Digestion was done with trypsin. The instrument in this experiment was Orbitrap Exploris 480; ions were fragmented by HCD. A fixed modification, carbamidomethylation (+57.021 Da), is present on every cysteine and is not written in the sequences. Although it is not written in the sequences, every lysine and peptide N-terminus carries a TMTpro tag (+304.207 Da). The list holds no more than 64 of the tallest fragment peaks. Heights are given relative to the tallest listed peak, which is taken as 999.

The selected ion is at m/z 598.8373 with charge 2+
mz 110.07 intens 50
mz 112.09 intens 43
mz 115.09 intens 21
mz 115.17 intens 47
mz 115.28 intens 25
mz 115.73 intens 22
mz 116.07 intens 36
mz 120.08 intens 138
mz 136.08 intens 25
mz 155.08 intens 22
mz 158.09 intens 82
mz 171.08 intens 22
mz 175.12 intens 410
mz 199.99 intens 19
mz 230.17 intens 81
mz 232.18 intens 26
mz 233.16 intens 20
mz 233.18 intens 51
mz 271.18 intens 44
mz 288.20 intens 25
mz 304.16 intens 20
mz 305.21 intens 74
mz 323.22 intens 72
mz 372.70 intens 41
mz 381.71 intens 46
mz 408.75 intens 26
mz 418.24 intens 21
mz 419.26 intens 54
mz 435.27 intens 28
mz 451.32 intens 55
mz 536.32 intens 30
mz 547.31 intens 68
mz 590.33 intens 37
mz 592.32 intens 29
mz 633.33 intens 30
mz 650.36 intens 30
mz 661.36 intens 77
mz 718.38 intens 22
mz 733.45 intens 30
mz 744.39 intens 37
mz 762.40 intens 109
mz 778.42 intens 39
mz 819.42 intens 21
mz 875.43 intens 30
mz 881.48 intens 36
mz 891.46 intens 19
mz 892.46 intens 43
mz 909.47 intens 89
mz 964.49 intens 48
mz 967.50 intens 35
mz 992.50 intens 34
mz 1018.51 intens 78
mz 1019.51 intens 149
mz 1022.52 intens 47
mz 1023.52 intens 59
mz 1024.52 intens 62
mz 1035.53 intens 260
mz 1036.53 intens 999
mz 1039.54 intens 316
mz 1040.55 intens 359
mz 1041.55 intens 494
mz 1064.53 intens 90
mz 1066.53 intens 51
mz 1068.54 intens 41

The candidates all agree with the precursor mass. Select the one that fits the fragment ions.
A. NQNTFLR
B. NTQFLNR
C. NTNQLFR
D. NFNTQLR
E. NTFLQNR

Candidate A, NQNTFLR.

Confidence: 99%
Fragment ions:
m/z 175.12: y1
m/z 288.20: y2
m/z 435.27: y3
m/z 536.32: y4
m/z 650.36: y5
m/z 778.42: y6
m/z 419.26: b1
m/z 547.31: b2
m/z 661.36: b3
m/z 762.40: b4
m/z 909.47: b5
m/z 158.09: y1-NH3
m/z 271.18: y2-NH3
m/z 418.24: y3-NH3
m/z 633.33: y5-NH3
m/z 744.39: b4-H2O
m/z 891.46: b5-H2O
m/z 881.48: a5
m/z 590.33: precursor-NH3++
m/z 112.09: immonium R-NH3
m/z 120.08: immonium F
m/z 305.21: intact tag